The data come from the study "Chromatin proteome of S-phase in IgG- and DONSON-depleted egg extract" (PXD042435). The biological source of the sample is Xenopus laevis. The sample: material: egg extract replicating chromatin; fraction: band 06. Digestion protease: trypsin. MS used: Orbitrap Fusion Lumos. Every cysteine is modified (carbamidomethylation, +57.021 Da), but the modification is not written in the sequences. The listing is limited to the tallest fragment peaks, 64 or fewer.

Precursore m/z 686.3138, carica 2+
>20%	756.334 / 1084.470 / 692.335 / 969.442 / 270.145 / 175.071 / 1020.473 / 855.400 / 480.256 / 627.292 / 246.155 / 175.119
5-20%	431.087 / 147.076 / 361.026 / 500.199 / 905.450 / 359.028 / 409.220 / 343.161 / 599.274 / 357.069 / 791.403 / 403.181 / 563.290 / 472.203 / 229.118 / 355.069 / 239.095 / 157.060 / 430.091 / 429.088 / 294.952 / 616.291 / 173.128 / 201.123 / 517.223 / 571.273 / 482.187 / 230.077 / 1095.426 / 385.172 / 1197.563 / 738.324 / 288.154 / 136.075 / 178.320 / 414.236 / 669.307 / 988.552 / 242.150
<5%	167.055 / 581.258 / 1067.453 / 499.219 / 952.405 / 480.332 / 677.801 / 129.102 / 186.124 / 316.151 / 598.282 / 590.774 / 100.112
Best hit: SSLDNVEM[Oxidation]AYAR
Chance of being right: 99%
Chemical formula: C56H90N16O22S
Precursor mass error: -0.4 ppm
Backbone bonds with an ion: 10 of 11
Source protein: Nuclear pore complex protein Nup93 (nup93, Q7ZX96)
Protein positions: 176-187
Observed mass: 1370.613 Da
Stretches of unproven order: none
Annotated peaks: 136.075 is immonium Y, 147.076 is a(2), 157.060 is b(2)-H2O, 173.128 is int SL-CO, 175.071 is b(2), 175.119 is y(1), 201.123 is int SL, 229.118 is int LD, 230.077 is int DN, 246.155 is y(2), 270.145 is b(3)-H2O, 288.154 is b(3), 316.151 is int SLD, 343.161 is int LDN, 385.172 is b(4)-H2O, 403.181 is b(4), 409.220 is y(3), 480.256 is y(4), 499.219 is b(5)-H2O, 500.199 is b(5)-NH3, 517.223 is b(5), 563.290 is y(5)-CH4SO, 598.282 is b(6)-H2O, 599.274 is y(10)++, 616.291 is b(6), 627.292 is y(5), 677.801 is p-NH3++, 692.335 is y(6)-CH4SO, 738.324 is y(6)-H2O, 756.334 is y(6), 791.403 is y(7)-CH4SO, 855.400 is y(7), 905.450 is y(8)-CH4SO, 969.442 is y(8), 1020.473 is y(9)-CH4SO, 1067.453 is y(9)-NH3, 1084.470 is y(9), 1197.563 is y(10)